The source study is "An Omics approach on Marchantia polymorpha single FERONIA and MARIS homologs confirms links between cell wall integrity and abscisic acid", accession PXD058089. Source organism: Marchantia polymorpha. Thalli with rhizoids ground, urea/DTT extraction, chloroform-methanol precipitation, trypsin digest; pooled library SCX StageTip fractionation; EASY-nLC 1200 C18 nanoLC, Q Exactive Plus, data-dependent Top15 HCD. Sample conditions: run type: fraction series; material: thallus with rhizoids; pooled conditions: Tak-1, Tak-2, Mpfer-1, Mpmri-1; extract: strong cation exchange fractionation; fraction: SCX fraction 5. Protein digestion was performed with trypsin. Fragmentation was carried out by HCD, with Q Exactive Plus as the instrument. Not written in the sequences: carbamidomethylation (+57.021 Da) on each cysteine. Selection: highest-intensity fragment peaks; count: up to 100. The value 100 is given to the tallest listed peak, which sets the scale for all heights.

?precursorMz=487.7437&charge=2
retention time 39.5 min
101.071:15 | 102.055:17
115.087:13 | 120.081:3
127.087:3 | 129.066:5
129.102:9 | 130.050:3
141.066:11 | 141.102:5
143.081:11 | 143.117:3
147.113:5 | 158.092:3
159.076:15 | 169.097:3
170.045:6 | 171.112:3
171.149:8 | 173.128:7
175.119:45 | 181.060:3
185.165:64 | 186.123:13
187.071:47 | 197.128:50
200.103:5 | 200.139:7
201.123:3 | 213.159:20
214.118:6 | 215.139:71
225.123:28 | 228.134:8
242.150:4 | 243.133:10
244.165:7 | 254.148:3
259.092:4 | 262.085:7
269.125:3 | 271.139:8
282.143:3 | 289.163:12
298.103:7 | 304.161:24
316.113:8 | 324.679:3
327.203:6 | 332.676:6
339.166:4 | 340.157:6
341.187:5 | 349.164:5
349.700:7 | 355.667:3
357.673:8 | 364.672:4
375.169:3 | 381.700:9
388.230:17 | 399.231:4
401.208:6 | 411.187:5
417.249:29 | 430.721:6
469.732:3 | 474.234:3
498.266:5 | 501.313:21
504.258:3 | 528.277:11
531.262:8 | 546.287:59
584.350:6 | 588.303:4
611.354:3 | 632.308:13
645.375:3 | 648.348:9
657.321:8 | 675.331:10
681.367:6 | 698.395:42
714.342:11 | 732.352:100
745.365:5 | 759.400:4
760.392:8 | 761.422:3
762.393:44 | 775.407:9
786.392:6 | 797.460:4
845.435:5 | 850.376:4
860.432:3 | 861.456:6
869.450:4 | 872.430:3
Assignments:
y6: 732.352
a2: 215.139
y4: 546.287
y1: 175.119
y3: 417.249
b2-H2O: 225.123
y2: 304.161
a1: 102.055
y4-H2O: 528.277
y6-H2O: 714.342
y5: 675.331
b2: 243.133
internal GEE: 316.113
y6-H2O^2+: 357.673
y5-H2O: 657.321
internal GEE-H2O: 298.103
b4-H2O: 411.187
y7: 845.435
y3-H2O: 399.231
y1-NH3: 158.092
b3-H2O: 282.143
Ranking:
1. ELGEELER	99%
Mods: none
Calculated mass: 973.4716 Da
Bond coverage: 7 of 7
Protein match: non-specific serine/threonine protein kinase (AXG93_163s1400, A0A176VD59)
Taxon: Marchantia polymorpha
Order taken from the database: none